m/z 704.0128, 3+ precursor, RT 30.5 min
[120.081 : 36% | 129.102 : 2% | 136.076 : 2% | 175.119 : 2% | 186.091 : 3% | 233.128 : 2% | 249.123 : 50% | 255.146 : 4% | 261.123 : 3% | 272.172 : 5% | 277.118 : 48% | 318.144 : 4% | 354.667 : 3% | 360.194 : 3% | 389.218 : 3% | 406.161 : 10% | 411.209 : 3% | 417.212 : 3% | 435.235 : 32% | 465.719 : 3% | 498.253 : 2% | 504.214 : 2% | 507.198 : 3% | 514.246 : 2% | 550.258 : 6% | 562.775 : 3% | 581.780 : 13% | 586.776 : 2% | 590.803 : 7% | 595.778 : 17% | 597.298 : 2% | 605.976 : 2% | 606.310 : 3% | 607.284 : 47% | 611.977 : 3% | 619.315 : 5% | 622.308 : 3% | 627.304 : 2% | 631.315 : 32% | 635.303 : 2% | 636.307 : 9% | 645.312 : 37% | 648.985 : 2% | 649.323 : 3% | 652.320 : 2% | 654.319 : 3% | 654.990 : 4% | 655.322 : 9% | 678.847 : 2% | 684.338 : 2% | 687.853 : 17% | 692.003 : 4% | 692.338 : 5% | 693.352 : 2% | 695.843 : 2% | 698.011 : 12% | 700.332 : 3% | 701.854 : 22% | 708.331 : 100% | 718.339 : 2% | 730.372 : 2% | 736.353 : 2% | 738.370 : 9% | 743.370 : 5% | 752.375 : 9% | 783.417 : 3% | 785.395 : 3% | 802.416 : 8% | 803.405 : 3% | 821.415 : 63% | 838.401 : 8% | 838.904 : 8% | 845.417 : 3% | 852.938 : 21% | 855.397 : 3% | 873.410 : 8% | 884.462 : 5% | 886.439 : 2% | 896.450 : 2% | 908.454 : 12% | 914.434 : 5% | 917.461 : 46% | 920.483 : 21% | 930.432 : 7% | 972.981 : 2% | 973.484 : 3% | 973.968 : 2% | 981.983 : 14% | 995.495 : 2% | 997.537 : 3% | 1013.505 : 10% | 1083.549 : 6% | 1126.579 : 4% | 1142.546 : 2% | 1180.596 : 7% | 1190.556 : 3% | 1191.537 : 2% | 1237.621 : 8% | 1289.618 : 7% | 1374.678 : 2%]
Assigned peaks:
175.119 y1 +R
272.172 y2 +P
435.235 y3 +Y
550.258 y4 +D
607.284 y5 +G
708.331 y6 +T
354.667 y6^2
821.415 y7 +I
411.209 y7^2
920.483 y8 +V
1083.549 y9 +Y
1180.596 y10 +P
590.803 y10^2
1237.621 y11 +G
619.315 y11^2
1374.678 y12 +H
738.370 y13^2 +T
802.416 y14^2 +K
852.938 y15^2 +T
917.461 y16^2 +E
611.977 y16^3
981.983 y17^2 +E
654.990 y17^3
277.118 b2 +FE
406.161 b3 +E
635.303 b5 +TK
736.353 b6 +T
873.410 b7 +H
930.432 b8 +G
465.719 b8^2
514.246 b9^2 +P
1190.556 b10 +Y
595.778 b10^2
1289.618 b11 +V
645.312 b11^2
701.854 b12^2 +I
752.375 b13^2 +T
838.401 b15^2 +GD
255.146 y2-NH3
803.405 y7-H2O
908.454 y16-H2O^2
972.981 y17-H2O^2
718.339 b6-H2O
855.397 b7-H2O
586.776 b10-H2O^2
636.307 b11-H2O^2
743.370 b13-H2O^2
249.123 a2
845.417 a7
698.011 precursor-H2O^3
233.128 internal-PY-CO
261.123 internal-PY
318.144 internal-GPY
360.194 internal-PYV
417.212 internal-GPYV
120.081 immonium F
136.076 immonium Y
655.322 y17^3 M+1
838.904 b15^2 M+1
973.484 y17-H2O^2 M+1
ID: FEETKTHGPYVITGDYPR (99%)
Theoretical neutral mass: 2109.0167 Da | Mass error: -0.1 ppm | Share of listed intensity explained: 82% | Bond coverage: 17 of 17 | Observed mass: 2109.017 Da | Residues whose order the peaks leave open: none

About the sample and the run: How were the ions fragmented? By HCD. No biological sample was used; the peptides were synthesised.